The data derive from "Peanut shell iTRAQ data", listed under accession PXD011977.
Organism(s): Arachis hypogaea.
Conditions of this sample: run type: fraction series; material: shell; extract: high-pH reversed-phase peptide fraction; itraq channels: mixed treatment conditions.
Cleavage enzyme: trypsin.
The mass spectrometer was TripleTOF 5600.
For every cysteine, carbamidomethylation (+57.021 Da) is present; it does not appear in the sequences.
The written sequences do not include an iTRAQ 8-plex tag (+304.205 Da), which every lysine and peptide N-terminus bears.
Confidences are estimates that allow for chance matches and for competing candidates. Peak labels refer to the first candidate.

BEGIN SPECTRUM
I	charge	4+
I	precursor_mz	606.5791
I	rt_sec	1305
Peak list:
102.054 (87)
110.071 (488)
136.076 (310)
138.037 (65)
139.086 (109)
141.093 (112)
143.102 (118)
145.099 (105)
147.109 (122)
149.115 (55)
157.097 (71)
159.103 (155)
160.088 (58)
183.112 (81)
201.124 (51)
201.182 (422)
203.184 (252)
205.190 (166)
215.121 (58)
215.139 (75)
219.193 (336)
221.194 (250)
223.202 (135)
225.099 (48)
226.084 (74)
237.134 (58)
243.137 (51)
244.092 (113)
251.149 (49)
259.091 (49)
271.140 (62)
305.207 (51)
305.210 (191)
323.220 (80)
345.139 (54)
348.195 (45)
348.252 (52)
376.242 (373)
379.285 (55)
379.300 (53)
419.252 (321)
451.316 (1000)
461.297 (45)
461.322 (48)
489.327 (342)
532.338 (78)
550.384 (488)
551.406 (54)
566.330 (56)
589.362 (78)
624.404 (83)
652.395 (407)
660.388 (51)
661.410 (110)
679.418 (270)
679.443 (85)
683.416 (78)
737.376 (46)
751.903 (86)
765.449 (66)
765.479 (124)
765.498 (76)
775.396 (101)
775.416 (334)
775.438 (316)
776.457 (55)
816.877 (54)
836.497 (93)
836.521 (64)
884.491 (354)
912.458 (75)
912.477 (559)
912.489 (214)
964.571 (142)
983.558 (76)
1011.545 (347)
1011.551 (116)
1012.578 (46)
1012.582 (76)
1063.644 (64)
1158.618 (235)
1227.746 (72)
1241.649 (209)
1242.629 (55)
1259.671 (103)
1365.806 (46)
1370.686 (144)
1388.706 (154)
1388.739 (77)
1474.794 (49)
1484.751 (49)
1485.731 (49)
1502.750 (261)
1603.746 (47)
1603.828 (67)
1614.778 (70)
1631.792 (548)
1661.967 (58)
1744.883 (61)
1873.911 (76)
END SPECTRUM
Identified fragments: {"y1": 451.32, "y2": 550.38, "y3": 679.42, "b1": 419.25, "b2": 532.34, "b3": 589.36, "b4": 660.39, "b5": 775.42, "b6": 912.49, "b7": 1011.55, "b8": 1158.62, "b9": 1259.67, "b10": 1388.71, "b11": 1502.75, "b12": 1631.79, "b13": 1744.88, "b14": 1873.91, "y3-H2O": 661.41, "b9-H2O": 1241.65, "b9-NH3": 1242.63, "b10-H2O": 1370.69, "b11-H2O": 1484.75, "b11-NH3": 1485.73, "b12-NH3": 1614.78, "a6": 884.49, "a7": 983.56, "internal-GAD": 244.09, "internal-TEN": 345.14, "imm E": 102.05, "imm H": 110.07, "whole tag": 305.21}
Peptide call: NLGADHVFTENELEVK [high]
PTMs: only the fixed ones
Intensity explained: 44%
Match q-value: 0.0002
Taxon: Arachis hypogaea